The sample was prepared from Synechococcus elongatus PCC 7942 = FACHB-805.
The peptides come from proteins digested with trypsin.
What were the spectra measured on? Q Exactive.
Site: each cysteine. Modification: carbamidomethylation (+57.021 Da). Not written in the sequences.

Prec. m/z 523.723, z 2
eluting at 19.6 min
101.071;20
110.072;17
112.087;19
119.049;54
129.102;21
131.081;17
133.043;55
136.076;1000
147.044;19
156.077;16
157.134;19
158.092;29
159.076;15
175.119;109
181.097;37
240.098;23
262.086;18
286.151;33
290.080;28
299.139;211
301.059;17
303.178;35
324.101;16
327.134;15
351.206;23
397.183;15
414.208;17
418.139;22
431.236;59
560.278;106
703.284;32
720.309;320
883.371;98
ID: YYCEQQR (99%)
Modifications: only the fixed ones
Elemental formula: C44H63N13O15S
Monoisotopic mass: 1045.4287 Da
Explained intensity: 88%
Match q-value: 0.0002
Observed mass: 1045.431 Da
Annotation:
175.119  y1
303.178  y2
431.236  y3
560.278  y4
720.309  y5
883.371  y6
327.134  b2
158.092  y1-NH3
286.151  y2-NH3
414.208  y3-NH3
703.284  y5-NH3
299.139  a2
262.086  int. CE-CO
290.080  int. CE
324.101  int. YC
418.139  int. CEQ
101.071  Imm-Q
112.087  Imm-R-NH3
133.043  Imm-C(cam)
136.076  Imm-Y